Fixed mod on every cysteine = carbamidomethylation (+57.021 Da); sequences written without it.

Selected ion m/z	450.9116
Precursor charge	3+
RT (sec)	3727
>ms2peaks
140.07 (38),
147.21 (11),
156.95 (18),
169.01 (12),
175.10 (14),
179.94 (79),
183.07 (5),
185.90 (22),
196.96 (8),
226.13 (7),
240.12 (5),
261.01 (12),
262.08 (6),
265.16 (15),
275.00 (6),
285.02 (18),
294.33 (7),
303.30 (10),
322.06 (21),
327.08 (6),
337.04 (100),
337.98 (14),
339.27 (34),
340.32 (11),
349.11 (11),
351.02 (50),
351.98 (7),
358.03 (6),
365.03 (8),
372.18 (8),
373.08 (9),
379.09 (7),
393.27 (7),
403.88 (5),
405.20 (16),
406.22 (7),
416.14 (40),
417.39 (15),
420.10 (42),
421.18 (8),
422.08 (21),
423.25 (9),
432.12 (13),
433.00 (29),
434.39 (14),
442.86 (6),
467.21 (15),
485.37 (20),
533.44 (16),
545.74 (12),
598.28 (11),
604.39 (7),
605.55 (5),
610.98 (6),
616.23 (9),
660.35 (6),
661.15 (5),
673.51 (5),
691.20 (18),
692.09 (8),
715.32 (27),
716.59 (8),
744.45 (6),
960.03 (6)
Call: LM(ox)GDKVSAIAAMK
Reliability: 99%
Elemental formula: C57H103N15O18S2; Calculated mass: 1349.7047 Da; Mass error: +6.1 ppm; Matched intensity: 28%; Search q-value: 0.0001; From protein: Biotin carboxylase (accC, Q8X9B6); Location: 112-124; Species: Escherichia coli
Explained peaks: y1 (147.21); y3 (349.11); y3++ (175.10); y4 (420.10); y6 (604.39); y7 (691.20); y11++ (545.74); b2 (261.01); b4 (433.00); b6 (660.35); y7-H2O++ (337.04); y4 isotope (421.18); y7 isotope (692.09)

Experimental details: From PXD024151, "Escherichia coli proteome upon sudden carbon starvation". This one is from Escherichia coli. Sample conditions: material: cells. The proteins were cleaved with trypsin. Instrument: LTQ Orbitrap Elite (fragmentation by CID). Fragment masses are of low resolution, good to about 0.5 m/z.